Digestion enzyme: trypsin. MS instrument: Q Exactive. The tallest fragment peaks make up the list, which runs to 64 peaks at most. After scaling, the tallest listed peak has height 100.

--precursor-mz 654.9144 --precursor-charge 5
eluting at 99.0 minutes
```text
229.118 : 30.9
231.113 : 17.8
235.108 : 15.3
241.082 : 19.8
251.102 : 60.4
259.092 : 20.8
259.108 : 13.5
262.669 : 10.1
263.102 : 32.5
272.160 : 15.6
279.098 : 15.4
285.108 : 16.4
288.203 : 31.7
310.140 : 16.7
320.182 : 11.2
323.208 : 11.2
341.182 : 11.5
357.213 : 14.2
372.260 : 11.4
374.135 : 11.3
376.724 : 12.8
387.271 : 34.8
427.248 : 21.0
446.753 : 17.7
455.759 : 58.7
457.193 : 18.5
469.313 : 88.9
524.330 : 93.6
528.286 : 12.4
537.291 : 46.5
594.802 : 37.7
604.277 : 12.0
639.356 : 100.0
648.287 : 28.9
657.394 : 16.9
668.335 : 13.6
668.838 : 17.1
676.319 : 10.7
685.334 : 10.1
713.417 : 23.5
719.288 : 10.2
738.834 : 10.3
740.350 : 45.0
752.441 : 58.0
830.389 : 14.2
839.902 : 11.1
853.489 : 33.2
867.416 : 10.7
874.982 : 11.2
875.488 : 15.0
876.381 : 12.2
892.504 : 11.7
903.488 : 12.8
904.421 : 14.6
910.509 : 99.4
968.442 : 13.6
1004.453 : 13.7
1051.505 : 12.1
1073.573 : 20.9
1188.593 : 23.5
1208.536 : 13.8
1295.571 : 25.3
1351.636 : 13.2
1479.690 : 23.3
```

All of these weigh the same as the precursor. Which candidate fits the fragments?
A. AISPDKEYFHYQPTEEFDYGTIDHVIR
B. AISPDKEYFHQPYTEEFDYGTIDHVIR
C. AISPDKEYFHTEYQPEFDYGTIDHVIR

Selected: A, AISPDKEYFHYQPTEEFDYGTIDHVIR. The b and y ions that match come to 24 for A, 20 for B and 20 for C.

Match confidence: high
Annotated peaks: 229.12 internal ID, 235.11 internal FD-CO, 241.08 internal EE-H2O, 251.10 internal DY-CO, 259.09 internal EE, 262.67 y_4++, 263.10 internal FD, 272.16 b_3, 279.10 internal DY, 288.20 y_2, 320.18 y_5++, 341.18 internal PDK, 376.72 y_6++, 387.27 y_3, 427.25 y_7++, 446.75 y_8-H2O++, 455.76 y_8++, 457.19 internal PTEE, 524.33 y_4, 528.29 y_9-H2O++, 537.29 y_9++, 594.80 y_10++, 639.36 y_5, 668.34 y_11++, 668.84 y_11++ 13C, 676.32 b_11++, 719.29 internal PTEEFD, 740.35 b_12++, 752.44 y_6, 830.39 b_14-H2O++, 853.49 y_7, 892.50 y_8-H2O, 910.51 y_8, 968.44 b_16++, 1051.51 b_9, 1073.57 y_9, 1188.59 y_10, 1351.64 b_11, 1479.69 b_12